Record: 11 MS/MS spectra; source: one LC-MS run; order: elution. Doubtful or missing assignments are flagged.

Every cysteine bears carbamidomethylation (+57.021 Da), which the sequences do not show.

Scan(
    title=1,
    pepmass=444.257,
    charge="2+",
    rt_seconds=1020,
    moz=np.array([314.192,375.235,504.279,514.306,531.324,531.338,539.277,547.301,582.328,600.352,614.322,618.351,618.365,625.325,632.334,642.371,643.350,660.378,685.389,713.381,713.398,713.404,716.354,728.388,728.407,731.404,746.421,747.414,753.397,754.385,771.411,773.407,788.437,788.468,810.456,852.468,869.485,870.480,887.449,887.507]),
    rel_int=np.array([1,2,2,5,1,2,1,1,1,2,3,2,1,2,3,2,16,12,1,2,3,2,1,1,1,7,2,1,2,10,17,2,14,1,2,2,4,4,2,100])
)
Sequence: VQESLRR
Confidence: probable, 95%
Share of listed intensity explained: 72%; Bonds covered: 4 of 6; Organism: Chryseobacterium nematophagum
Annotation:
314.192  y2-NH3
514.306  y4-NH3
531.338  y4
539.277  b5-H2O
642.371  y5-H2O
643.350  y5-NH3
660.378  y5
713.398  b6
771.411  y6-NH3
788.437  y6
887.507  parent

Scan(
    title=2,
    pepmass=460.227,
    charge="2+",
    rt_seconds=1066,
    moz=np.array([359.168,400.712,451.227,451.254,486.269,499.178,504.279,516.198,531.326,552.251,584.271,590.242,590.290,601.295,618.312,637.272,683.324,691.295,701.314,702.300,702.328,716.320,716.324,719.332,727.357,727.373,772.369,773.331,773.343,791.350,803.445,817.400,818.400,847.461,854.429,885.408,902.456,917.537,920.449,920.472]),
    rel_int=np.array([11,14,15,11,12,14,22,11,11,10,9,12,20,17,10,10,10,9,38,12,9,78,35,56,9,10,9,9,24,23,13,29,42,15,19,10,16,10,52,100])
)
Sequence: no peptide assigned

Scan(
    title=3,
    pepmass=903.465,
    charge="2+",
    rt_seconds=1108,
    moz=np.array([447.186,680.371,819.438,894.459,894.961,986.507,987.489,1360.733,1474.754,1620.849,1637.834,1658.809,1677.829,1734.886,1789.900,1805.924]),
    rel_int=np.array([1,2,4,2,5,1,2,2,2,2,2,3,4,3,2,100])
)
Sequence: M[Oxidation]VAEKESGIRNTPAMR
Confidence: uncertain, 55%
Not ruled out: something else [uncertain, 45%]
Annotation:
447.186  b4
680.371  y12²⁺
894.459  parent-H2O²⁺

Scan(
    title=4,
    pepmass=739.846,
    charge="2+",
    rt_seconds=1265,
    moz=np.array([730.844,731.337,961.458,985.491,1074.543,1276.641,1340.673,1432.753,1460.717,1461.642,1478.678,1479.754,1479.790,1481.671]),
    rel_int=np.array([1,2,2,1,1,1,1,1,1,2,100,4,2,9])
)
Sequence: not identified

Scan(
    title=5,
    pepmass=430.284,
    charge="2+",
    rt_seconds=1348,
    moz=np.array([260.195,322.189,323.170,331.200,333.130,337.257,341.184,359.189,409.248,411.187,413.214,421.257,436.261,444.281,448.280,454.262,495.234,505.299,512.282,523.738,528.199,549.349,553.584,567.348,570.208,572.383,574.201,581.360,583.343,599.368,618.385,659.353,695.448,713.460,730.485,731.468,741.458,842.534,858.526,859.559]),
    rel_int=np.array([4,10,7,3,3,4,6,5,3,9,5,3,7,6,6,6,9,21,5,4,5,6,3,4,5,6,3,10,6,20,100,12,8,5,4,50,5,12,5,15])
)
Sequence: KILGSTIK
Confidence: secure, 98%
Share of listed intensity explained: 53%; Bonds covered: 6 of 7
Annotation:
260.195  y2
337.257  b3-H2O
448.280  y4
505.299  y5
583.343  b6-NH3
618.385  y6
695.448  b7-H2O
713.460  b7
731.468  y7
859.559  parent

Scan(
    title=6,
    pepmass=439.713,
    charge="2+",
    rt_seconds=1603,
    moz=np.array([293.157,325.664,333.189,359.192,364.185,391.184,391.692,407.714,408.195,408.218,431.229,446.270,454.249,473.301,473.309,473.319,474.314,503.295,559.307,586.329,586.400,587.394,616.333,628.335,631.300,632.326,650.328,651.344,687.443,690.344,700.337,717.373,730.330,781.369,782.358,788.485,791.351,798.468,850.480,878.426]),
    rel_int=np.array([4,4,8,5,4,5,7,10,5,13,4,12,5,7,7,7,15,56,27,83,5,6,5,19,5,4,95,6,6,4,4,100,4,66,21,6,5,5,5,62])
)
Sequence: not identified

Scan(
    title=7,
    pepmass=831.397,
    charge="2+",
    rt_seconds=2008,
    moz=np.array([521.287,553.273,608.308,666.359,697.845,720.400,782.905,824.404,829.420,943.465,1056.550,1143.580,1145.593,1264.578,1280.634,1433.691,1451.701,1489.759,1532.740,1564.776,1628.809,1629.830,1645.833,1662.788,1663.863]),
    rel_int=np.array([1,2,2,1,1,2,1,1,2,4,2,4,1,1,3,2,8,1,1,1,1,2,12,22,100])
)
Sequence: unidentified

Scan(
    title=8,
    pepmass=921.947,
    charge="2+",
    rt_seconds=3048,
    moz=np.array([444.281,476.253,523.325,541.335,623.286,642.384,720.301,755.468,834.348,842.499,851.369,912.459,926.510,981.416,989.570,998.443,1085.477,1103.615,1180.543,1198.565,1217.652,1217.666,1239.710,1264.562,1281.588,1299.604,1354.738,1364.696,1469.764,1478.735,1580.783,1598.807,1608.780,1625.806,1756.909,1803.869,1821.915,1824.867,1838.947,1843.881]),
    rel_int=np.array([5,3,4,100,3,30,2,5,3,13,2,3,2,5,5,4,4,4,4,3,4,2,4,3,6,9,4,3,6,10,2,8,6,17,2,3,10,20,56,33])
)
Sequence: EDYTQFPMIKPTMNK
Confidence: uncertain, 55%
Not ruled out: something else [uncertain, 45%]
Annotation:
1580.783  y13-H2O
1598.807  y13
Likely also present: TLFNM[Oxidation]NNFSITPPLSK [z=2] - y4 444.281, b4 476.253, y5 541.335, b5 623.286, y6 642.384, y7 755.468, y8 842.499, b7 851.369, y9 989.570, b8 998.443, b9 1085.477, y10 1103.615, y11 1217.652, b11 1299.604, y12 1364.696, y13 1478.735, y14 1625.806

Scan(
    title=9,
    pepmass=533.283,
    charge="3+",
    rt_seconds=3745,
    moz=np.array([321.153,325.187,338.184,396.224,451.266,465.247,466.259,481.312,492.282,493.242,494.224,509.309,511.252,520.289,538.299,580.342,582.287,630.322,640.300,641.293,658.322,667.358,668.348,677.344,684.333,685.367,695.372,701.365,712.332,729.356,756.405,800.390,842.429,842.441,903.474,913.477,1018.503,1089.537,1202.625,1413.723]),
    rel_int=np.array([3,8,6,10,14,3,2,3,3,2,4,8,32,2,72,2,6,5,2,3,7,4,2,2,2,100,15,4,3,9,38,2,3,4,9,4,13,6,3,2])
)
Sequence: none found

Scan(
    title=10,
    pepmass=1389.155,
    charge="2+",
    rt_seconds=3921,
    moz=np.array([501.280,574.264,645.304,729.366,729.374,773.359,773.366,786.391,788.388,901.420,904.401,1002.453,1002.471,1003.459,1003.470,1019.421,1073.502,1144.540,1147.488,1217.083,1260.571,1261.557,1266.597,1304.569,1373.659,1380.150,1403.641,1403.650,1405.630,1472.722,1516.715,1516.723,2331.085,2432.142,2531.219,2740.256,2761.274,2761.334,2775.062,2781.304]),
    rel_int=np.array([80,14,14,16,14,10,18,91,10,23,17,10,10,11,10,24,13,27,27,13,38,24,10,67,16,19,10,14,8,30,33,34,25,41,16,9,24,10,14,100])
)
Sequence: no peptide assigned
Part of the spectrum fits: NMVTGAAQMDGAILVCAATDGPMPQTR [z=2] - y4 501.280, b6 574.264, b7 645.304, y6 729.374, b8 773.359, y7 786.391, y8 901.420, b9 904.401, y9 1002.471, y10 1073.502, y11 1144.540, b12 1147.488, b13 1260.571, y12 1304.569, b14 1373.659, y13 1403.641, b15 1472.722, y14 1516.723, y23 2331.085, y24 2432.142, y25 2531.219

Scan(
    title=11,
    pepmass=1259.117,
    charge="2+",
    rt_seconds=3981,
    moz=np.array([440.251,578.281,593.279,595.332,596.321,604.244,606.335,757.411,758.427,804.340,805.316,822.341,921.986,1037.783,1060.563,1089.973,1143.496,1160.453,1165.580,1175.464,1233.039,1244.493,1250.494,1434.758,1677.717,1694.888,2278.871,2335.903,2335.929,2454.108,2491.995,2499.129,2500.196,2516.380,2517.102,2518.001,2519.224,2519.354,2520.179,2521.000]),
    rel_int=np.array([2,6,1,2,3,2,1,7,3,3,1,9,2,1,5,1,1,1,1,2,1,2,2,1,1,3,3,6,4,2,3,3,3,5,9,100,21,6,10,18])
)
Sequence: not identified
Part of the spectrum fits: SWENSAFPYQFVFGVPADDVIK [z=2] - y7 757.411, b7 822.341, y10 1060.563, y13 1434.758, y15 1694.888

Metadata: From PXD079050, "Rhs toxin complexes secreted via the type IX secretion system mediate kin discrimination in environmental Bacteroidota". The sample was prepared from Chryseobacterium nematophagum. Sample details: material: culture supernatant (secreted proteins); time: overnight culture; extract: TCA precipitation. Peptides were produced with trypsin as the protease. Analysis was carried out on timsTOF HT.